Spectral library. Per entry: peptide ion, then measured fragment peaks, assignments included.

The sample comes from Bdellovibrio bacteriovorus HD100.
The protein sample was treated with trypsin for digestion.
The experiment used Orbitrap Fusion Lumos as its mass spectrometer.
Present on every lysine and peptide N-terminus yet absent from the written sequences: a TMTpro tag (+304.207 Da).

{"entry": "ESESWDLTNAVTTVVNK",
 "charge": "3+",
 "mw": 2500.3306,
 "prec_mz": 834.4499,
 "ms2": [[212.527,0.04],[226.822,1.00],[230.169,0.08],[304.162,0.18],[305.213,0.05,"tag ion"],[333.947,0.04],[373.197,0.04],[388.286,0.04],[398.652,0.04],[434.257,0.13,"b1"],[438.467,0.03],[451.321,0.19,"y1"],[512.318,0.04],[526.301,0.06],[533.329,0.06],[547.339,0.05],[550.309,0.04],[565.364,0.18,"y2"],[617.797,0.16],[626.802,0.13],[650.332,0.08,"b3"],[664.432,0.21,"y3"],[694.406,0.06],[710.841,0.07],[719.343,0.31],[721.363,0.19],[737.361,0.11,"b4"],[739.410,0.15],[745.477,0.07],[749.412,0.14],[763.500,0.09,"y4"],[788.943,0.07],[806.462,0.07],[823.478,0.04],[824.456,0.20],[824.971,0.05],[864.538,0.05,"y5"],[923.443,0.06,"b5"],[965.591,0.10,"y6"],[1038.464,0.20,"b6"],[1060.589,0.09],[1151.563,0.07,"b7"],[1156.013,0.05],[1371.317,0.05],[1506.809,0.11],[1507.794,0.19],[1510.810,0.05],[1512.817,0.07],[1744.446,0.04],[2551.156,0.04]]}
Confidence: secure

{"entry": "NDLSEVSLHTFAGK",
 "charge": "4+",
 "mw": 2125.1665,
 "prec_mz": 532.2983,
 "ms2": [[110.071,0.34,"immonium H"],[201.123,0.12],[202.082,0.30],[221.127,0.16],[226.811,0.16],[226.827,0.52],[230.077,0.48],[230.170,0.10],[281.113,0.08],[284.123,0.07],[298.139,0.09],[305.214,0.23,"tag ion"],[308.125,0.06],[309.106,0.08],[313.700,0.17],[323.224,1.00],[336.118,0.06],[343.159,0.12],[376.250,0.13],[388.288,0.16],[412.750,0.11],[419.257,0.13,"b1"],[419.300,0.10],[421.755,0.18],[433.273,0.10],[442.273,0.11],[451.319,0.45,"y1"],[461.304,0.15],[465.271,0.25],[479.268,0.12],[504.346,0.14],[508.340,0.96,"y2"],[520.786,0.12],[529.792,0.19],[579.377,0.71,"y3"],[589.339,0.31],[595.342,0.25],[603.326,0.08],[626.393,0.08],[627.032,0.08],[633.039,0.11],[638.847,0.06],[639.833,0.07],[644.297,0.08],[659.402,0.05],[695.391,0.06],[707.386,0.07],[717.386,0.05],[725.442,0.05],[726.445,0.65,"y4"],[735.374,0.05],[736.371,0.05],[805.951,0.05],[814.446,0.07],[814.955,0.13],[820.469,0.10],[827.493,0.52,"y5"],[862.498,0.07],[868.987,0.06],[871.995,0.06],[885.509,0.05],[929.010,0.05],[929.527,0.06],[964.554,0.07,"y6"]]}
Confidence: secure